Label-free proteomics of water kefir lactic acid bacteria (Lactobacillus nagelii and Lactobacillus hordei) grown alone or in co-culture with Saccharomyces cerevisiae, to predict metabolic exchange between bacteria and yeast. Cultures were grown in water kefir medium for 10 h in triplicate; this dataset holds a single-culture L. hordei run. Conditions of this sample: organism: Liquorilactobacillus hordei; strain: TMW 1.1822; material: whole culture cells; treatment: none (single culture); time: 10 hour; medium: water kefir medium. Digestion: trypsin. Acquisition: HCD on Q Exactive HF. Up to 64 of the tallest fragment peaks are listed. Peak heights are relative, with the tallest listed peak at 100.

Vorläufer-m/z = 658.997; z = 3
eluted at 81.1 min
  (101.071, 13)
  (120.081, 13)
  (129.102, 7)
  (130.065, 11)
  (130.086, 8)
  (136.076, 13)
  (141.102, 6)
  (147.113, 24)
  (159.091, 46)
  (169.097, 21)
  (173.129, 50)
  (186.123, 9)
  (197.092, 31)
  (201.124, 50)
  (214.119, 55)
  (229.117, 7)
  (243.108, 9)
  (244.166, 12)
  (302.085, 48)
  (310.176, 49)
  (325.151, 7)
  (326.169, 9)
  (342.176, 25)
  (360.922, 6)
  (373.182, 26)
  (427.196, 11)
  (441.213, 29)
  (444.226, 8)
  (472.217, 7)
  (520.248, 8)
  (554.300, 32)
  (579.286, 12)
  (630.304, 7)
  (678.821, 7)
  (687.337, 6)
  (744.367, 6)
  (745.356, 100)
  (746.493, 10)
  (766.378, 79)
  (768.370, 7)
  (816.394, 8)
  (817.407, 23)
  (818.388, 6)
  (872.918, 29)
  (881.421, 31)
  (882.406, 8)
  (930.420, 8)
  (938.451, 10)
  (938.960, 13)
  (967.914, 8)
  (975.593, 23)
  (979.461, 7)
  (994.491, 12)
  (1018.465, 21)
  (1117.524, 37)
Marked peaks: 147.113 = y1 | 310.176 = y2 | 441.213 = y3 | 554.300 = y4 | 766.378 = y6 | 881.421 = y7 | 994.491 = y8 | 630.304 = y10(2+) | 687.337 = y11(2+) | 817.407 = y13(2+) | 938.451 = y15(2+) | 214.119 = b2 | 342.176 = b3 | 129.102 = y1-H2O | 130.086 = y1-NH3 | 678.821 = y11-NH3(2+) | 872.918 = y14-NH3(2+) | 197.092 = b2-NH3 | 325.151 = b3-NH3 | 472.217 = b4-NH3 | 186.123 = a2 | 201.124 = internal ID-CO | 229.117 = internal ID | 243.108 = internal NQ | 326.169 = internal IDP | 101.071 = imm(Q) | 120.081 = imm(F) | 136.076 = imm(Y) | 938.960 = y15(2+) M+1
Proposed peptides: {"VNQFLNHQIDPDLMYK": "very high"}
Elemental formula: C89H135N23O26S
Monoisotopic mass: 1973.9669 Da
Share of listed intensity explained: 55%
Cleavages seen: 12 of 15
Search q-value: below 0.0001
Organism: Liquorilactobacillus hordei
Probable second peptide in the scan: LLHGIIVTQWAPQSGSNR (3+, m/z 659.69): 520.248 = y5 | 745.356 = y7 | 746.493 = b7 | 816.394 = y8 | 975.593 = b9